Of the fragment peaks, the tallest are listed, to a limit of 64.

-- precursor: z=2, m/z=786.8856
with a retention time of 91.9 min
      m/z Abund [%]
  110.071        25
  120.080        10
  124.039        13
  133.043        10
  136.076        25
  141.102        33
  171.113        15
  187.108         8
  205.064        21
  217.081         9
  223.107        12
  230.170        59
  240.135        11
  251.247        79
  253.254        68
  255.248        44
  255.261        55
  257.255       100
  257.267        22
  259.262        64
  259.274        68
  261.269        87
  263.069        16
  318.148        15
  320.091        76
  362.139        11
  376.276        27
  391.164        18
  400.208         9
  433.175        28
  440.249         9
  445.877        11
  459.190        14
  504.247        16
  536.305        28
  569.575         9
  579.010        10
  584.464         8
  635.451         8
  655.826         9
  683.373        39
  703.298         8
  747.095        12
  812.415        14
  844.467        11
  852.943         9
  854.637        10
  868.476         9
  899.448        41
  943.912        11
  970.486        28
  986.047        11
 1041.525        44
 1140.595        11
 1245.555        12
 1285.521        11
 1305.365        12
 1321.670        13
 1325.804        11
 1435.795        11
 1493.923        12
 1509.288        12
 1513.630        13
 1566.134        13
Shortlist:
* IGM(+15.99)DVAASEFC(+57.02)K(+229.16) (almost certain)
Mods: oxidation on M3, carbamidomethylation on C11 and a TMT 6/10/11-plex tag on K12 | Formula: C64[13C]4H110N15[15N]O22S2 | Calculated mass: 1571.7527 Da | Bond coverage: 10 of 11 | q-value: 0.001 | Order not shown by the fragments: I1-G2
Matched peaks: 230.17 whole tag, 1041.53 y7, 899.45 y5, 683.37 y3, 536.31 y2, 433.18 b4, 970.49 y6, 376.28 y1, 171.11 b2, 318.15 b3, 812.42 y4, 1140.60 y8, 120.08 immonium F, 133.04 immonium C(cam)

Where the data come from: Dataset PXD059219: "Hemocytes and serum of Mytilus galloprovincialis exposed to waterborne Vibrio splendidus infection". Material from Mytilus galloprovincialis was analysed. Conditions of this sample: run type: fraction series; material: hemocytes; tmt mix: 5 control and 5 Vibrio splendidus infected pools; fraction: high pH fraction 4. Protease used: trypsin. Run on LTQ Orbitrap Elite.